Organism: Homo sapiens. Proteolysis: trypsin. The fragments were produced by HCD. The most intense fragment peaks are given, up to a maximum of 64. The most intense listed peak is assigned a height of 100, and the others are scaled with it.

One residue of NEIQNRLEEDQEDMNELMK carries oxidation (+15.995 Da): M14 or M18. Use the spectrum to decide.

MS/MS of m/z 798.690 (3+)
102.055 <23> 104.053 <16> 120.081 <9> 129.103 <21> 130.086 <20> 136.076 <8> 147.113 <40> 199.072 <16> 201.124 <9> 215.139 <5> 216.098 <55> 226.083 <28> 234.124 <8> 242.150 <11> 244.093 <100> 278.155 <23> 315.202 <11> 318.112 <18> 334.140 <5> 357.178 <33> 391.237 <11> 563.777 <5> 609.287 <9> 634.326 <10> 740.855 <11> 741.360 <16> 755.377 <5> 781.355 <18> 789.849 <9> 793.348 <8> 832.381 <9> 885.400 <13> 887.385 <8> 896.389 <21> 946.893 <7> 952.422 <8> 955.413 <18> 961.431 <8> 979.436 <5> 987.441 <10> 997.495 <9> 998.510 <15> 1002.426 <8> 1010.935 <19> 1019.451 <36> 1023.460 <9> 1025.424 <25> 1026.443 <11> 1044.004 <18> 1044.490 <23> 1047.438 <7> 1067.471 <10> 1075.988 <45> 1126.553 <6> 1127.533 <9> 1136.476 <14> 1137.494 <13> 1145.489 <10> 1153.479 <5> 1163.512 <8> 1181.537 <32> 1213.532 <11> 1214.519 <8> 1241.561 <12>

The peptide is NEIQNRLEEDQEDM(+15.99)NELMK; the site is M14. Judged by y2 at 278.155, y3 at 391.237 and y5 at 634.326, the fit is to M14 and not to M18.

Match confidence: 0.99
Peaks accounted for:
147.113 → y1
278.155 → y2
391.237 → y3
634.326 → y5
781.355 → y6
896.389 → y7
1025.424 → y8
1153.479 → y9
955.413 → y15(2+)
1019.451 → y16(2+)
1075.988 → y17(2+)
244.093 → b2
357.178 → b3
755.377 → b6
997.495 → b8
1126.553 → b9
563.777 → b9(2+)
1241.561 → b10
1002.426 → b16(2+)
129.103 → y1-H2O
130.086 → y1-NH3
832.381 → y7-CH4SO
961.431 → y8-CH4SO
1136.476 → y9-NH3
946.893 → y15-NH3(2+)
987.441 → y16-CH4SO(2+)
1010.935 → y16-NH3(2+)
1067.471 → y17-NH3(2+)
226.083 → b2-H2O
216.098 → a2
242.150 → int IQ
102.055 → E immonium
104.053 → M immonium